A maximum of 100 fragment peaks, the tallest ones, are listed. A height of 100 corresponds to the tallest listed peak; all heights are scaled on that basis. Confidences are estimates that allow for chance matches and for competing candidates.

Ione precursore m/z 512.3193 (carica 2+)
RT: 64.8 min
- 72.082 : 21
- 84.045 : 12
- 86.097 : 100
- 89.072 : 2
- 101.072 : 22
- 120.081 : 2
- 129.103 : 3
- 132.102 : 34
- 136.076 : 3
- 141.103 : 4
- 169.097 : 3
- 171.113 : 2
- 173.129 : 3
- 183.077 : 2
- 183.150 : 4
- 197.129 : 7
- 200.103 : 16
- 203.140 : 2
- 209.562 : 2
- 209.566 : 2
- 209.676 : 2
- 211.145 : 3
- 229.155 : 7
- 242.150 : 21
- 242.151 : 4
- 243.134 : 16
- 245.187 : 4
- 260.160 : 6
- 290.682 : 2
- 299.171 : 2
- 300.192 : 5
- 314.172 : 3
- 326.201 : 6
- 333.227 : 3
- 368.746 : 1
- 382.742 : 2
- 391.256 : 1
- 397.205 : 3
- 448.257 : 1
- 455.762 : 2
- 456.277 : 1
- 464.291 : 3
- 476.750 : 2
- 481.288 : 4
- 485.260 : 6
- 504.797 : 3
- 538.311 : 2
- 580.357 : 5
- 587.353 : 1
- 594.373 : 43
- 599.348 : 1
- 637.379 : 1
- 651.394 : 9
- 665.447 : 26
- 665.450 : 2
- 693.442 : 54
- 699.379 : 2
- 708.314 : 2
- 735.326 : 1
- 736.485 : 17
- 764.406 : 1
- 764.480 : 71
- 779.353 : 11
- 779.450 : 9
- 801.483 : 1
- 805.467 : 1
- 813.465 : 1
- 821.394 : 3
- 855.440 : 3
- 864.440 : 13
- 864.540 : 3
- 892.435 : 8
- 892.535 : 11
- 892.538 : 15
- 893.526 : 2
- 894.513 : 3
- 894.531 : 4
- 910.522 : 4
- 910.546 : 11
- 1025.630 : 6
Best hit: IPRVQVAQI
ID confidence: very strong, 99%
Modified residues: none
Precursor mass error: +0.4 ppm
Share of listed intensity explained: 74%
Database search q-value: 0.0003
Protein: Ubiquitin-associated domain-containing protein 2 (UBAC2, Q8NBM4)
Protein positions: 145-153
Residues the ladder does not order: R3-Q5
Matched peaks:
V immonium	72.082
Q-NH3 immonium	84.045
L/I immonium	86.097
Q immonium	101.072
y(1)	132.102
VA internal	171.113
a(2)	183.150
AQ internal	200.103
b(2)	211.145
y(2)-H2O	242.150
y(2)-NH3	243.134
y(2)	260.160
QVA internal	299.171
y(3)-NH3	314.172
b(7)++	382.742
PRVQ internal	481.288
PRVQV internal	580.357
b(5)	594.373
PRVQVA internal	651.394
a(6)	665.447
b(6)	693.442
a(7)	736.485
b(7)	764.480
a(8)	864.540
b(8)	892.538
y(8)-NH3	893.526
y(8)	910.546

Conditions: Sample source (organism): Homo sapiens. The sample: material: lung tumor tissue; clinical group: non-small cell lung carcinoma; extract: MHC class I immunoprecipitation (W6/32), eluted peptides. Proteolytic digestion was not part of the sample preparation. The instrument in this experiment was orbitrap.